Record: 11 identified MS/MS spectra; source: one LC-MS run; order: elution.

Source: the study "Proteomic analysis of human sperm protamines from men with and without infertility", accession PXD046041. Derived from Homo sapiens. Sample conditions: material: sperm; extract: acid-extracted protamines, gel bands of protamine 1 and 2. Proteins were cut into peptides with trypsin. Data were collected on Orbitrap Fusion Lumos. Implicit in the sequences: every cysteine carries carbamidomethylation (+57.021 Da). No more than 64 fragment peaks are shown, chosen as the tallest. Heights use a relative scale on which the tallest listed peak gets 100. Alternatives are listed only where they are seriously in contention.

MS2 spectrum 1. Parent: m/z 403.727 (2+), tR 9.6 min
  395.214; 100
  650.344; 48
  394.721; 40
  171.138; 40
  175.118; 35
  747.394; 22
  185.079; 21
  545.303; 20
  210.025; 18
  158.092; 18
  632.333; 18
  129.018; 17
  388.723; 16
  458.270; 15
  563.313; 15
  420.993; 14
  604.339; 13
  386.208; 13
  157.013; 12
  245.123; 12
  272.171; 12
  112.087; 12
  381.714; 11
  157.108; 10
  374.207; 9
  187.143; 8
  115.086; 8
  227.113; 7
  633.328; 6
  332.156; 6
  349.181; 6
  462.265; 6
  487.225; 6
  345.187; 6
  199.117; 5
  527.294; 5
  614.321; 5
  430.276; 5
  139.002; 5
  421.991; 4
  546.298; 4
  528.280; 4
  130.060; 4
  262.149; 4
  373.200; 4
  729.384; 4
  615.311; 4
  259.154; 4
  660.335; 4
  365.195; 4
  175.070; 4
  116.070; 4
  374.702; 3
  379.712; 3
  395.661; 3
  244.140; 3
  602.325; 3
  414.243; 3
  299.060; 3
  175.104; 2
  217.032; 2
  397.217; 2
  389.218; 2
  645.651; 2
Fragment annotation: 175.118 y1+ +R, 262.149 y2+ +S, 349.181 y3+ +S, 462.265 y4+ +I, 563.313 y5+ +T, 650.344 y6+ +S, 244.140 b2+ +RS, 345.187 b3+ +T, 458.270 b4+ +I, 545.303 b5+ +S, 632.333 b6+ +S, 157.108 y1-H2O+, 158.092 y1-NH3+, 245.123 y2-NH3+, 332.156 y3-NH3+, 227.113 b2-NH3+, 527.294 b5-H2O+, 528.280 b5-NH3+, 614.321 b6-H2O+, 615.311 b6-NH3+, 430.276 a4+, 604.339 a6+, 394.721 p-H2O++, 395.214 p-NH3++, 175.070 internal SS, 112.087 R-NH3 immonium
Best hit: RSTISSR
Confidence: high, 99%
Close rivals: none
Modified residues: none

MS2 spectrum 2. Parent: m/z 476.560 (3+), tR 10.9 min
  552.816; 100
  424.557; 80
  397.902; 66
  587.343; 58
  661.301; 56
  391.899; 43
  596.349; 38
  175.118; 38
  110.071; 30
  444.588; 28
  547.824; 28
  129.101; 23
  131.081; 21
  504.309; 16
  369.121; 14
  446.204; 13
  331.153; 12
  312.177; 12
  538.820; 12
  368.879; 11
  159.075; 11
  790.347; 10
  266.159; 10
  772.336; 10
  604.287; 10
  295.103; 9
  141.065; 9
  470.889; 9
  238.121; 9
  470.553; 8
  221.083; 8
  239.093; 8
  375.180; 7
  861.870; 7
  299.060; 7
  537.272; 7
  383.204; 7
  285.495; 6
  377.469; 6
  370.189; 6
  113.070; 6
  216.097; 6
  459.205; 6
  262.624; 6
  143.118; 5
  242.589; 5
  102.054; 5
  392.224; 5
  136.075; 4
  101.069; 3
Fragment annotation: 175.118 y1+ +R, 312.177 y2+ +H, 238.121 y3++ +Y, 604.287 y4+ +E, 661.301 y5+ +G, 331.153 y5++, 790.347 y6+ +E, 446.204 y7++ +T, 266.159 b2+ +HK, 537.272 b5+ +VGD, 772.336 y6-H2O+, 375.180 b7-H2O++, 470.553 p-H2O+++, 470.889 p-NH3+++, 102.054 E immonium, 110.071 H immonium, 136.075 Y immonium
Best hit: HKVGDTEGEYHR
Confidence: high, 99%
Close rivals: none
Modified residues: none | Organism: Homo sapiens

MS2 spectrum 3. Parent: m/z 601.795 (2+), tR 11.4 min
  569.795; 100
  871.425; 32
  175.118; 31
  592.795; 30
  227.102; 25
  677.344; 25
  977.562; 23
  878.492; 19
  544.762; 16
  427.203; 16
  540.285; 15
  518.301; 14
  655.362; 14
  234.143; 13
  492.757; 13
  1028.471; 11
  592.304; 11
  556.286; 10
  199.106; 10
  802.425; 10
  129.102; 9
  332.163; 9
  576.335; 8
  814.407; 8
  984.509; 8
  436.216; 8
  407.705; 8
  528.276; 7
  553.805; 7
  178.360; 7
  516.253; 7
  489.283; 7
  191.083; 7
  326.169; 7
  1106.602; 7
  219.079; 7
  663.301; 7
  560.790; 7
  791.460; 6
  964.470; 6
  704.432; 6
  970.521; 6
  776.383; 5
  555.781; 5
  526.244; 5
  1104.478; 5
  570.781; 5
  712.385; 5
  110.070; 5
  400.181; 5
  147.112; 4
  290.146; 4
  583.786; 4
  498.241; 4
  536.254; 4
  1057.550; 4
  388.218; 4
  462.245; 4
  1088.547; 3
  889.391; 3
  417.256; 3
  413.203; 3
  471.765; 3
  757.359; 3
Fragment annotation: 175.118 y1+ +R, 290.146 y2+ +D, 427.203 y3+ +H, 540.285 y4+ +I, 677.344 y5+ +H, 814.407 y6+ +H, 407.705 y6++, 871.425 y7+ +G, 436.216 y7++, 984.509 y8+ +I, 492.757 y8++, 528.276 y9++ +A, 219.079 b2+ +M[Oxidation]A, 332.163 b3+ +I, 526.244 b5+ +GH, 663.301 b6+ +H, 776.383 b7+ +I, 1028.471 b9+ +HD, 462.245 b5-CH4SO+, 712.385 b7-CH4SO+, 964.470 b9-CH4SO+, 191.083 a2+, 569.795 p-CH4SO++, 110.070 H immonium
Best hit: M[Oxidation]AIGHHIHDR
Confidence: high, 99%
Close rivals: none
Modified residues: oxidation on M1 | Organism: Homo sapiens
Likely also present: PEVSSKGATISK, 2+, precursor 602.33. Ions: 147.112 y1+, 227.102 b2+, 234.143 y2+, 326.169 b3+, 413.203 b4+, 576.335 y6+, 704.432 y7+, 791.460 y8+, 878.492 y9+, 970.521 b10+, 977.562 y10+, 1057.550 b11+, 1106.602 y11+

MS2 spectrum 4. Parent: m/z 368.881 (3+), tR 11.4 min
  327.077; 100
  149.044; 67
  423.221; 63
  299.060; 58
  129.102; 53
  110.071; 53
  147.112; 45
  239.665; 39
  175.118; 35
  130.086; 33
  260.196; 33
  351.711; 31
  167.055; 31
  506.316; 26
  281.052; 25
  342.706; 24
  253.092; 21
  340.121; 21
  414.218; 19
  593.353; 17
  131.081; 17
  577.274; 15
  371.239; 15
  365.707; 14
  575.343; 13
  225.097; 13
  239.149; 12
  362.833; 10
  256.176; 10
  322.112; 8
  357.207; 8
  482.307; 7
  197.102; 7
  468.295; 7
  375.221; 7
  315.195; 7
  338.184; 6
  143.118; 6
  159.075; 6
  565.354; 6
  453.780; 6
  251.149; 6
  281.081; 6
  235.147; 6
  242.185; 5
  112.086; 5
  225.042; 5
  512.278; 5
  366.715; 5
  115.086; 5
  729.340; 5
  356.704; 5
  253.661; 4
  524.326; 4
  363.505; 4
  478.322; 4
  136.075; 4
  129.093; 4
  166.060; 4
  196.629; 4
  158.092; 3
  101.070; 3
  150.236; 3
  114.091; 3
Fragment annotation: 147.112 y1+ +K, 260.196 y2+ +I, 375.221 y3+ +D, 512.278 y4+ +H, 256.176 b2+ +VR, 506.316 b4+ +LH, 253.661 b4++, 593.353 b5+ +S, 365.707 b6++ +H, 423.221 b7++ +D, 129.102 y1-H2O+, 130.086 y1-NH3+, 242.185 y2-H2O+, 357.207 y3-H2O+, 239.149 b2-NH3+, 575.343 b5-H2O+, 356.704 b6-H2O++, 414.218 b7-H2O++, 478.322 a4+, 565.354 a5+, 322.112 internal SHD-H2O, 340.121 internal SHD, 110.071 H immonium, 112.086 R-NH3 immonium
Best hit: VRLHSHDIK
Confidence: high, 99%
Close rivals: none
Modified residues: none | Organism: Homo sapiens

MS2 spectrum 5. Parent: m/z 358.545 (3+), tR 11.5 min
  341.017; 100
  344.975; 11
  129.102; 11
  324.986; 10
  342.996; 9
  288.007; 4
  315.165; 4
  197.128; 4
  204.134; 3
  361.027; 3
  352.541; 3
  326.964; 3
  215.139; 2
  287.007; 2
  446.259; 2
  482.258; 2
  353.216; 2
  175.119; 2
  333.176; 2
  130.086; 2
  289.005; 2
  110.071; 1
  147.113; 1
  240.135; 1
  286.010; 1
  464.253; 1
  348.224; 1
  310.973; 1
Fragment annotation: 147.113 y1+ +K, 204.134 y2+ +G, 333.176 y3+ +E, 446.259 y4+ +L, 129.102 y1-H2O+, 130.086 y1-NH3+, 315.165 y3-H2O+, 353.216 b3-H2O+, 482.258 b4-H2O+, 215.139 a2+, 352.541 p-H2O+++
Best hit: EIKEKLEGK
Confidence: fairly high, 90%
Close rivals: none
Modified residues: none | Organism: Homo sapiens

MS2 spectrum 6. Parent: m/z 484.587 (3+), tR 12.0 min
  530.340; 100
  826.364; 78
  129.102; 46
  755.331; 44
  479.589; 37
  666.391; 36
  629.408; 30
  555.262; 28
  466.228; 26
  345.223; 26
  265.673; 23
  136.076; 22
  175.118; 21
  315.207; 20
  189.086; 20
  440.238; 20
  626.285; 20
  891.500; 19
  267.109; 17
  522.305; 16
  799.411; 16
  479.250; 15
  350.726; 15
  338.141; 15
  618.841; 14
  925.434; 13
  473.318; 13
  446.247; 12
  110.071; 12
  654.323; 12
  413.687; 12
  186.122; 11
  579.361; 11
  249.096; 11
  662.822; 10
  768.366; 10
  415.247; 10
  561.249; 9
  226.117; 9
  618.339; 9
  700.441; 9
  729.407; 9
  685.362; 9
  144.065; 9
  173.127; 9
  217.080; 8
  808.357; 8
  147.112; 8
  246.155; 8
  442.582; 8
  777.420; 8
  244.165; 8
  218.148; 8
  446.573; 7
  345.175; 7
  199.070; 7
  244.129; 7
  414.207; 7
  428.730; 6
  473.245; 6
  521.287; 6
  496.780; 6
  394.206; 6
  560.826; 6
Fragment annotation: 147.112 y1+ +K, 579.361 y4+ +IYR, 666.391 y5+ +S, 891.500 y7+ +PQ, 496.780 y8++ +T, 560.826 y9++ +K, 618.339 y10++ +D, 446.247 y11+++ +T, 217.080 b2+ +DT, 561.249 b5+ +DKT, 129.102 y1-H2O+, 777.420 y6-NH3+, 199.070 b2-H2O+, 189.086 a2+, 136.076 Y immonium, 618.841 y10++ 13C
Best hit: DTDKTPQSIYRK
Confidence: high, 99%
Close rivals: none
Modified residues: none | Organism: Homo sapiens

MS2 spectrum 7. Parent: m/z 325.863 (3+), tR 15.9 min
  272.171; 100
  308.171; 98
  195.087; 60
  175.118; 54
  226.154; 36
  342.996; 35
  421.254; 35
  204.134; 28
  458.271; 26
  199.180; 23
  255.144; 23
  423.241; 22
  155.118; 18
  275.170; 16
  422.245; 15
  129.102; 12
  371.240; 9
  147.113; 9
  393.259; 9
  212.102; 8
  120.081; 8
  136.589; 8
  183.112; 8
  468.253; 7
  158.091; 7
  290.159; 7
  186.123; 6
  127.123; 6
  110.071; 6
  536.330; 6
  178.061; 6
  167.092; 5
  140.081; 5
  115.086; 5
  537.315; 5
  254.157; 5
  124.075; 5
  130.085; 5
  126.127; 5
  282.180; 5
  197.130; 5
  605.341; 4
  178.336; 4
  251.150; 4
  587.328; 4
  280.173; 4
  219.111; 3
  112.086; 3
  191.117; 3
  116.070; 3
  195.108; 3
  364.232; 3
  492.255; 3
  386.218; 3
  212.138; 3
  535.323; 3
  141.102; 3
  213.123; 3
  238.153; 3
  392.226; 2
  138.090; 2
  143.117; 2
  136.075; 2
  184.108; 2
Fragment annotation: 175.118 y1+ +R, 272.171 y2+ +P, 136.589 y2++, 371.240 y3+ +V, 186.123 y3++, 458.271 y4+ +S, 195.087 b2+ +GH, 308.171 b3+ +L, 421.254 b4+ +L, 605.341 b6+ +PS, 158.091 y1-NH3+, 255.144 y2-NH3+, 537.315 y5-H2O+, 290.159 b3-H2O+, 587.328 b6-H2O+, 392.226 b8-H2O++, 167.092 a2+, 280.173 a3+, 393.259 a4+, 251.150 internal HL, 364.232 internal HLL, 110.071 H immonium, 112.086 R-NH3 immonium
Best hit: GHLLPSVPR
Confidence: high, 99%
Close rivals: none
Modified residues: none | Organism: Homo sapiens

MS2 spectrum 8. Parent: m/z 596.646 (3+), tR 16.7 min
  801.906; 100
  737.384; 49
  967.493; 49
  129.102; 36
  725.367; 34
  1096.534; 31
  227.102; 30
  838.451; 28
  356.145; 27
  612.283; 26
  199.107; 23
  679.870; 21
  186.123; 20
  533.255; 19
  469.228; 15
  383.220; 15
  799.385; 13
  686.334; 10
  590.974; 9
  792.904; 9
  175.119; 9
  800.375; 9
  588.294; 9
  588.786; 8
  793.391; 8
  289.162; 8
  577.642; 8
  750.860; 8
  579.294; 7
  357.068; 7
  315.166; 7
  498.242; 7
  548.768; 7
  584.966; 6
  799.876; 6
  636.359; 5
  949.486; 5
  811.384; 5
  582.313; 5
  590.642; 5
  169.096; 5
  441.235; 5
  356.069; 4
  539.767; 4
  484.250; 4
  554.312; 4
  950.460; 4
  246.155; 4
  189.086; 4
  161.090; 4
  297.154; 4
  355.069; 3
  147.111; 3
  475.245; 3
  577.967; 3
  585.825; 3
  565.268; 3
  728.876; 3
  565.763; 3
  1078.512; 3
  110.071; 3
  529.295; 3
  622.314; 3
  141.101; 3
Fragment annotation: 175.119 y1+ +R, 289.162 y2+ +N, 529.295 y8++, 636.359 y10++ +TL, 679.870 y11++ +S, 737.384 y12++ +D, 801.906 y13++ +E, 577.642 y14+++ +K, 186.123 b2+ +GK, 315.166 b3+ +E, 728.876 y12-NH3++, 792.904 y13-H2O++, 793.391 y13-NH3++, 169.096 b2-NH3+, 297.154 b3-H2O+, 590.642 p-H2O+++, 590.974 p-NH3+++
Best hit: GKEDSTLQLLREENR
Confidence: high, 99%
Close rivals: none
Modified residues: none | Organism: Homo sapiens

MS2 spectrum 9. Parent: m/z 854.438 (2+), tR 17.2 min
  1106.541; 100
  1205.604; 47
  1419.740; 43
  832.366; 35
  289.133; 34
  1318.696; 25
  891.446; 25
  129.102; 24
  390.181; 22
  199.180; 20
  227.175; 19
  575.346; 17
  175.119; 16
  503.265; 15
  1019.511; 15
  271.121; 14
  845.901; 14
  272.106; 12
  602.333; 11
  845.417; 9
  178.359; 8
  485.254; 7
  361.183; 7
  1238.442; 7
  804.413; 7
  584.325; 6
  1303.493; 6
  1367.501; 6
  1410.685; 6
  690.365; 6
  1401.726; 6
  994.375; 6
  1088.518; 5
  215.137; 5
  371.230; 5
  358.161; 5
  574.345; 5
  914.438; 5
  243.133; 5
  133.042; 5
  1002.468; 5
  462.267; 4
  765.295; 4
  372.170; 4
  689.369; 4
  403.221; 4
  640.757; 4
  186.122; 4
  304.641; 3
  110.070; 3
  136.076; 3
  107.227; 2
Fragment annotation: 175.119 y1+ +R, 462.267 y4+ +SSL, 575.346 y5+ +L, 804.413 y7+ +ND, 891.446 y8+ +S, 1019.511 y9+ +Q, 1106.541 y10+ +S, 1205.604 y11+ +V, 1318.696 y12+ +L, 1419.740 y13+ +T, 289.133 b2+ +CK, 390.181 b3+ +T, 503.265 b4+ +L, 602.333 b5+ +V, 689.369 b6+ +S, 1401.726 y13-H2O+, 271.121 b2-H2O+, 272.106 b2-NH3+, 372.170 b3-H2O+, 485.254 b4-H2O+, 584.325 b5-H2O+, 133.042 a1+, 215.137 internal TL
Best hit: CKTLVSQSNDLSSLR
Confidence: high, 99%
Close rivals: none
Modified residues: only the fixed ones | Organism: Homo sapiens

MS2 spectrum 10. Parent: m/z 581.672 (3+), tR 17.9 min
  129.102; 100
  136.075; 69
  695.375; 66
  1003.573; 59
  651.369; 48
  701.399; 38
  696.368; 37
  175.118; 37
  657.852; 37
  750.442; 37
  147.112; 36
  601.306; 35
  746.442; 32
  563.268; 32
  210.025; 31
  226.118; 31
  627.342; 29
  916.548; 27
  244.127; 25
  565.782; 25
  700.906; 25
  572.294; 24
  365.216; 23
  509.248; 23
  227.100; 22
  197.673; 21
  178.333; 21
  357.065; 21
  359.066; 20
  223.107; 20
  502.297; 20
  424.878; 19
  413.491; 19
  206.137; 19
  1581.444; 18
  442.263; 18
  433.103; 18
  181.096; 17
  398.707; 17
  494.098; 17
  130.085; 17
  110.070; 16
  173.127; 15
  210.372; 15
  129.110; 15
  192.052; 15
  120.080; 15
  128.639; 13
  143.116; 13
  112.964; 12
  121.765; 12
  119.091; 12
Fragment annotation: 147.112 y1+ +K, 746.442 y6+, 916.548 y8+ +GL, 1003.573 y9+ +S, 502.297 y9++, 651.369 y12++ +GQI, 700.906 y13++ +V, 750.442 y14++ +V, 244.127 b2+ +DK, 442.263 b4+ +VV, 627.342 b6+ +GQ, 129.102 y1-H2O+, 130.085 y1-NH3+, 365.216 y6-NH3++, 226.118 b2-H2O+, 227.100 b2-NH3+
Best hit: DKVVGQISGLQETLKK
Confidence: high, 99%
Close rivals: none
Modified residues: none | Organism: Homo sapiens

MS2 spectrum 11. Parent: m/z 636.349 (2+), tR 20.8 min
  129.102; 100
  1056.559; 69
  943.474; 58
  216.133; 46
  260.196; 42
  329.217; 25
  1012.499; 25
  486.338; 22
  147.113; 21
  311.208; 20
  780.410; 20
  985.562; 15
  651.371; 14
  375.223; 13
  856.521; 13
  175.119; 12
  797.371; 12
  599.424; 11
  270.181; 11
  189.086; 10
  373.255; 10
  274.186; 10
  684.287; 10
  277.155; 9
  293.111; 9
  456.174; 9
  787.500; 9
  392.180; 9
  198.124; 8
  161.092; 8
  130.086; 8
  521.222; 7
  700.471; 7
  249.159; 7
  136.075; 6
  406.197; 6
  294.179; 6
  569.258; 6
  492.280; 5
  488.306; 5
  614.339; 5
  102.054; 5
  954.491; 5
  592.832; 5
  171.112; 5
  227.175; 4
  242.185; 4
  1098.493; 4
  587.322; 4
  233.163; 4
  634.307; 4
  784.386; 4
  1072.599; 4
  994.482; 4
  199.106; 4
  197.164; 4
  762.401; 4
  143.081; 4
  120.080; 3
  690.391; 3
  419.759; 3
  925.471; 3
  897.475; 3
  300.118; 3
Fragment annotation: 147.113 y1+ +K, 260.196 y2+ +I, 375.223 y3+ +D, 488.306 y4+ +L, 651.371 y5+ +Y, 780.410 y6+ +E, 943.474 y7+ +Y, 1056.559 y8+ +L, 592.832 y9++ +K, 216.133 b2+ +SK, 329.217 b3+ +L, 492.280 b4+ +Y, 784.386 b6+ +EY, 897.475 b7+ +L, 1012.499 b8+ +D, 129.102 y1-H2O+, 130.086 y1-NH3+, 242.185 y2-H2O+, 762.401 y6-H2O+, 925.471 y7-H2O+, 198.124 b2-H2O+, 199.106 b2-NH3+, 311.208 b3-H2O+, 994.482 b8-H2O+, 249.159 internal LY-CO, 277.155 internal LY, 293.111 internal YE, 392.180 internal YLD, 406.197 internal LYE, 456.174 internal YEY, 521.222 internal EYLD, 569.258 internal LYEY, 102.054 E immonium, 136.075 Y immonium
Best hit: SKLYEYLDIK
Confidence: high, 99%
Close rivals: none
Modified residues: none | Organism: Homo sapiens